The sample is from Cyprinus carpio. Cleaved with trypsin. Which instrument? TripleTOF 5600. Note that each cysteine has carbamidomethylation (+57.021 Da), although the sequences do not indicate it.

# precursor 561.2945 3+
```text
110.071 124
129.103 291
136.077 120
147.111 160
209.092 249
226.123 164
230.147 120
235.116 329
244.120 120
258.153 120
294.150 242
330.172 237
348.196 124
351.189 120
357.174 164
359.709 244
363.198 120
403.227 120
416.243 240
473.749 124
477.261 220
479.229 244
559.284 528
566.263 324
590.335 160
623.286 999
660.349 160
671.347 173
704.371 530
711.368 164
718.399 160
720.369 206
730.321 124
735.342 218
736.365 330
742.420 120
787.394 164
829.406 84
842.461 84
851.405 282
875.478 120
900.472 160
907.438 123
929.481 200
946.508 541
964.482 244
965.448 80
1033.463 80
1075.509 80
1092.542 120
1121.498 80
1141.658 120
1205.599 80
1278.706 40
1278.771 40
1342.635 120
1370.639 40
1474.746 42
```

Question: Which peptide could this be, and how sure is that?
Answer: NKPHIQLDIGSGQM(+15.99)K, firm

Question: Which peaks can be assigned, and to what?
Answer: 147.111 = y1 +K; 294.150 = y2 +M(+15.99); 479.229 = y4 +GQ; 566.263 = y5 +S; 623.286 = y6 +G; 736.365 = y7 +I; 851.405 = y8 +D; 964.482 = y9 +L; 1092.542 = y10 +Q; 1205.599 = y11 +I; 720.369 = y13^2 +PH; 477.261 = b4; 590.335 = b5 +I; 718.399 = b6 +Q; 359.709 = b6^2; 416.243 = b7^2 +L; 946.508 = b8 +D; 129.103 = y1-18; 559.284 = y6-64; 787.394 = y8-64; 1075.509 = y10-17; 711.368 = y13-18^2; 226.123 = b2-17; 351.189 = b6-17^2; 929.481 = b8-17; 704.371 = internal PHIQLD; 110.071 = imm(H)